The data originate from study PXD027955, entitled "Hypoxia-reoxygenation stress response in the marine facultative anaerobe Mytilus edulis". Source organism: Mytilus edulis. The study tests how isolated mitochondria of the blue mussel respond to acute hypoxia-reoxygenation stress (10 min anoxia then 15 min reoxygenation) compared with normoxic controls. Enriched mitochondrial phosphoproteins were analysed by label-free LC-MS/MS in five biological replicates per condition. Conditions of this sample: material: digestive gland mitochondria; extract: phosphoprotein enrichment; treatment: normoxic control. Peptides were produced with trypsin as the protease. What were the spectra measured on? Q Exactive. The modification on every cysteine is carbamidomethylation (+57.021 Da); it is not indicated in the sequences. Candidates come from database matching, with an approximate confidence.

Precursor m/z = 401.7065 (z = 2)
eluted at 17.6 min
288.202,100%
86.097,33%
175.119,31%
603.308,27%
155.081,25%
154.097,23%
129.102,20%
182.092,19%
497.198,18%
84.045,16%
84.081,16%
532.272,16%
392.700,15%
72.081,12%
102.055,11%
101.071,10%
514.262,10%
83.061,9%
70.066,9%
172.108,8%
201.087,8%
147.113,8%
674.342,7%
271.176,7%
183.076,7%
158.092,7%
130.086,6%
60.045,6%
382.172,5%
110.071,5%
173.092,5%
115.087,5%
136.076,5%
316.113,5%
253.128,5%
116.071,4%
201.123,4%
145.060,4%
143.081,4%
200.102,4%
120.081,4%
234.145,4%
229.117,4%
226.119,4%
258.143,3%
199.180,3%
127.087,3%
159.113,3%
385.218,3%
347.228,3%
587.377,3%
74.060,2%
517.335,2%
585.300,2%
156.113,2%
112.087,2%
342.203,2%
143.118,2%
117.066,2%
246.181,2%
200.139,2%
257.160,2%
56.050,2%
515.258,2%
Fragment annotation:
- y1+ +R, 175.119
- y2+ +L, 288.202
- y4+ +ED, 532.272
- y5+ +A, 603.308
- y6+ +A, 674.342
- b2+ +QA, 200.102
- y1-NH3+, 158.092
- y2-NH3+, 271.176
- y3-H2O+, 385.218
- y4-H2O+, 514.262
- y5-H2O+, 585.300
- b2-H2O+, 182.092
- b2-NH3+, 183.076
- b3-H2O+, 253.128
- b4-H2O+, 382.172
- b5-H2O+, 497.198
- a1+, 101.071
- a2+, 172.108
- parent-H2O++, 392.700
- internal AA-CO, 115.087
- internal AA, 143.081
- internal AE-CO, 173.092
- internal AE, 201.087
- internal DL-CO, 201.123
- internal DL, 229.117
- internal AED, 316.113
- imm(E-H2O), 84.045
- imm(L/I), 86.097
- imm(E), 102.055
- imm(R-NH3), 112.087
Best match: QAAEDLR (high, 99%)
Theoretical neutral mass: 801.3981 Da; Precursor error: +0.5 ppm; Matched intensity: 66%; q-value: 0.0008; Residues whose order the peaks leave open: E4-D5